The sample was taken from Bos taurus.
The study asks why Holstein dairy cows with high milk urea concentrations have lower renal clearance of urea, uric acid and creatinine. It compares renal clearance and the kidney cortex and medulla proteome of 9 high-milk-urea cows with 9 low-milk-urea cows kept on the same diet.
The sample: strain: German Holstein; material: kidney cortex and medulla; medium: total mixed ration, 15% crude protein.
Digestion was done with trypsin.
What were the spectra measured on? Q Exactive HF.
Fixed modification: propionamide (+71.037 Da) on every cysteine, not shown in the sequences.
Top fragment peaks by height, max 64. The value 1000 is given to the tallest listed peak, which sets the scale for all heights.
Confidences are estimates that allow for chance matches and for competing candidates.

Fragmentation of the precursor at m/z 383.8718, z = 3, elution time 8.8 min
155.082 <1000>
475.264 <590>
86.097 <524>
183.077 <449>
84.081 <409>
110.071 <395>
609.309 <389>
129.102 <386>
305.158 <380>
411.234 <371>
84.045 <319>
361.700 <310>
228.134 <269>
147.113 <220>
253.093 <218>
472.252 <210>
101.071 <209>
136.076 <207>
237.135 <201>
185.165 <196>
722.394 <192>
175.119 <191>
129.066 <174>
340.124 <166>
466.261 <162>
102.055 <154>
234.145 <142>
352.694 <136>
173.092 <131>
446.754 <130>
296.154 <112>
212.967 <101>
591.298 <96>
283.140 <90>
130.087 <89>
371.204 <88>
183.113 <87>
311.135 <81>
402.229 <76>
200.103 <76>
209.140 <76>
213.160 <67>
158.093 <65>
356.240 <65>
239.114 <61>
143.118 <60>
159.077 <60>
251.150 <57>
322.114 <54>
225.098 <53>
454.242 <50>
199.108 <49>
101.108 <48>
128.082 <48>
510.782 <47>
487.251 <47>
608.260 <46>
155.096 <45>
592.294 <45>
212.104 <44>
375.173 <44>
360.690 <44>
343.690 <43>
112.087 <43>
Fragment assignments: 147.113 is y1, 234.145 is y2, 371.204 is y3, 472.252 is y4, 609.309 is y5, 305.158 is y5(2+), 722.394 is y6, 361.700 is y6(2+), 411.234 is y7(2+), 446.754 is y8(2+), 475.264 is y9(2+), 510.782 is y10(2+), 129.102 is y1-18, 130.087 is y1-17, 454.242 is y4-18, 591.298 is y5-18, 296.154 is y5-18(2+), 352.694 is y6-18(2+), 402.229 is y7-18(2+), 466.261 is y9-18(2+), 183.077 is b2-18, 311.135 is b4-18, 102.055 is a1, 173.092 is a2, 101.071 is int. AG-28, 129.066 is int. AG, 185.165 is int. VI-28, 200.103 is int. AGA, 213.160 is int. VI, 225.098 is int. HS, 228.134 is int. GAV, 239.114 is int. HT, 251.150 is int. IH, 84.045 is Imm-E-18, 84.081 is Imm-K-17, 86.097 is Imm-L/I, 101.108 is Imm-K, 110.071 is Imm-H
Putative peptide: EAGAVIHTHSK (confidence 99%)
Calculated monoisotopic mass: 1148.5938 Da
Mass error: -0.2 ppm
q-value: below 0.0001
Protein match: Methylthioribulose-1-phosphate dehydratase (APIP, Q0VCJ2)
Position in protein: 109-119
Species: Bos taurus
Measured neutral mass: 1148.594 Da